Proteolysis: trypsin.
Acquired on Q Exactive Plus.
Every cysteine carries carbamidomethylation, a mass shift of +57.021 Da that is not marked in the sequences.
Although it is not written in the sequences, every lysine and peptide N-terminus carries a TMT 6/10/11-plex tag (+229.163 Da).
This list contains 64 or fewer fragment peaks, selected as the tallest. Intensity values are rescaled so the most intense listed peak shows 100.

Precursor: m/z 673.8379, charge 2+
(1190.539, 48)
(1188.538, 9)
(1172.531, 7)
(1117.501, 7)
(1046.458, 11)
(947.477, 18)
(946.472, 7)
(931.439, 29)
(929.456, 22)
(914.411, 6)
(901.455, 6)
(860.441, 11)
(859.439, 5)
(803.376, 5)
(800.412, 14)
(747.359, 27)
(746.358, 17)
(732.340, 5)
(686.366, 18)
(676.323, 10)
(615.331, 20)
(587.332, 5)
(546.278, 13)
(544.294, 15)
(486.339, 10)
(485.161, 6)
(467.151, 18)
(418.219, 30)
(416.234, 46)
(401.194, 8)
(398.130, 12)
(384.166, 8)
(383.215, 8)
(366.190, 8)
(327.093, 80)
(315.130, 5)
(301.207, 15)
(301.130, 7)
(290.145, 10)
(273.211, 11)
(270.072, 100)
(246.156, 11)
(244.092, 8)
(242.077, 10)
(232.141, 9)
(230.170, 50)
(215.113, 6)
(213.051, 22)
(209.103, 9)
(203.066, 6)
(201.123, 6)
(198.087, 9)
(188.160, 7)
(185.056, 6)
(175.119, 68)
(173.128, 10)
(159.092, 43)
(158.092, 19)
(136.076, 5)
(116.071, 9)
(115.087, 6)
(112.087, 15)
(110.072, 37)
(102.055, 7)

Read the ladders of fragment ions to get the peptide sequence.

Precursor: m/z 673.8379; charge: 2+; neutral mass: 1345.661 Da.

For the y series, read from the C-terminus and start from water plus a proton (19.018):
y1 175.119: +156.101 = R
y2 232.141: +57.022 = G
y3 418.219: +186.078 = W
y(n) 732.340: +314.121 = a gap that may be Q + W (this step gives no order)
y(n) 803.376: +71.036 = A
y(n) 931.439: +128.063 = Q
y(n) 1046.458: +115.019 = D
The gap from the last y ion to the whole peptide (MH+) is 300.21, which corresponds to A with the terminal +229.16

Here is the b series, read from the N-terminus and starting from a proton (1.007):
b1 301.207: +300.200 = A with the terminal +229.16
b2 416.234: +115.027 = D
b3 544.294: +128.060 = Q
b4 615.331: +71.037 = A
b5 686.366: +71.035 = A
b6 800.412: +114.046 = N
b7 929.456: +129.044 = E
Gap between the last b ion and the whole peptide (MH+, less water): 399.20 = a stretch that the mass alone does not identify

Match = ADQAANEWGR, mass (calc.) = 1345.658 Da.

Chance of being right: 99%
Peak labels: 102.055 [immonium E], 112.087 [immonium R-17], 158.092 [y1-17], 159.092 [immonium W], 175.119 [y1], 215.113 [y2-17], 230.170 [intact tag], 232.141 [y2], 273.211 [a1], 301.207 [b1], 315.130 [internal DQA], 401.194 [y3-17], 416.234 [b2], 418.219 [y3], 544.294 [b3], 587.332 [a4], 615.331 [b4], 686.366 [b5], 732.340 [y6], 800.412 [b6], 803.376 [y7], 901.455 [a7], 914.411 [y8-17], 929.456 [b7], 931.439 [y8], 1046.458 [y9]